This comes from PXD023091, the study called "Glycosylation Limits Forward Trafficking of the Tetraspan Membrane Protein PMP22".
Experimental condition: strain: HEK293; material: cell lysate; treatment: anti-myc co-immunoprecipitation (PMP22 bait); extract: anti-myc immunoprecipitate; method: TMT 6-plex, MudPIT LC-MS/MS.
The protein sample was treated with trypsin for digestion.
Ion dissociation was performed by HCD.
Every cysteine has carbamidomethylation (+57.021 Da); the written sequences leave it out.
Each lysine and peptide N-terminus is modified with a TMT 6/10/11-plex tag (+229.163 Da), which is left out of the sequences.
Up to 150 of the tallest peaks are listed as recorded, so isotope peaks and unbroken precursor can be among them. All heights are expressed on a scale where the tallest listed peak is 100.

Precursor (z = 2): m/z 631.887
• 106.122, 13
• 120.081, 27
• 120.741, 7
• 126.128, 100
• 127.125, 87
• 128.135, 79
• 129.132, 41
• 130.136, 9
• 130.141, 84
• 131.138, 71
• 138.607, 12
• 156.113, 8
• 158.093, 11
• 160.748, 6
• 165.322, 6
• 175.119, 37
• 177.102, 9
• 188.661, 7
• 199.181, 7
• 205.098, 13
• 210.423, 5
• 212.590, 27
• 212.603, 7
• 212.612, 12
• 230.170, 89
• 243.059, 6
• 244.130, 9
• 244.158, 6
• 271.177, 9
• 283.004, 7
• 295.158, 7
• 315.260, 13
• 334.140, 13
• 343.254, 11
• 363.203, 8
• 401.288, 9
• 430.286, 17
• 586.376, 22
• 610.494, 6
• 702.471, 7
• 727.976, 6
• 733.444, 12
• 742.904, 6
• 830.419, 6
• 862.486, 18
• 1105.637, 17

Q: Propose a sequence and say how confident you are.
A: LSVGFELLR, almost certain, 99%

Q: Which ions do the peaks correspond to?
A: 120.081 is F immonium, 126.128 is reporter ion, 127.125 is reporter ion, 128.135 is reporter ion, 129.132 is reporter ion, 130.136 is reporter ion, 130.141 is reporter ion, 131.138 is reporter ion, 158.093 is y1-NH3, 175.119 is y1, 230.170 is cleaved tag, 244.130 is internal SVG, 271.177 is y2-NH3, 315.260 is a1, 334.140 is internal GFE, 343.254 is b1, 401.288 is y3, 430.286 is b2, 586.376 is b4, 733.444 is b5, 862.486 is b6